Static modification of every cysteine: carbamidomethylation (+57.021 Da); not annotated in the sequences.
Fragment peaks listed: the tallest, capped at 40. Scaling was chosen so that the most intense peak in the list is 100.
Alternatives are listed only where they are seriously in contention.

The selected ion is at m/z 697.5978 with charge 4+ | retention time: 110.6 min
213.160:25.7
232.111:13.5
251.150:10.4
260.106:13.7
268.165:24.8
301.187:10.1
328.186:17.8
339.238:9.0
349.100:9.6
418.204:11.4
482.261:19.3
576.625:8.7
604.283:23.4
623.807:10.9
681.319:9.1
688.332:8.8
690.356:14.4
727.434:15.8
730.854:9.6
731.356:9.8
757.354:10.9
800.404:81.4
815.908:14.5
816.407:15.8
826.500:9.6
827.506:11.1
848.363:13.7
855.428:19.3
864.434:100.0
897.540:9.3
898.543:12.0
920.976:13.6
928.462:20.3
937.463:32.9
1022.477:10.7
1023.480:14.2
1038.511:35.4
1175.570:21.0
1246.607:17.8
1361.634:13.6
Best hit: VIDATGMCVLPGLVDAHTHPVWAGDR
Confidence in the match: 0.99
Competing matches: nothing close
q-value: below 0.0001; Source protein: Probable imidazolonepropionase (amdhd1, A0A8P4KDE5); Taxon: Dicentrarchus labrax; Neutral mass: 2786.362 Da; Residues the ladder does not order: V1-I2, A4-M7, G12-L13, P20-V21, A23-R26
Peak assignments: 418.204 y4; 604.283 y5; 800.404 y7; 937.463 y8; 1038.511 y9; 1175.570 y10; 1246.607 y11; 623.807 y11²⁺; 1361.634 y12; 681.319 y12²⁺; 730.854 y13²⁺; 815.908 y15²⁺; 864.434 y16²⁺; 576.625 y16³⁺; 920.976 y17²⁺; 213.160 b2; 328.186 b3; 688.332 b7; 848.363 b8; 855.428 y16-H2O²⁺; 482.261 b5-H2O; 232.111 internal-CV-CO; 260.106 internal-CV; 268.165 internal-LPG; 349.100 internal-GMC; 731.356 y13²⁺ 13C; 816.407 y15²⁺ 13C

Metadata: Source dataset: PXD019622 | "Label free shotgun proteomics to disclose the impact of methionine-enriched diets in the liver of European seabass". The biological material was derived from Dicentrarchus labrax. Recorded for this sample: material: liver; time: 85 days of feeding. The peptides result from digestion with trypsin. Spectra were acquired on Q Exactive.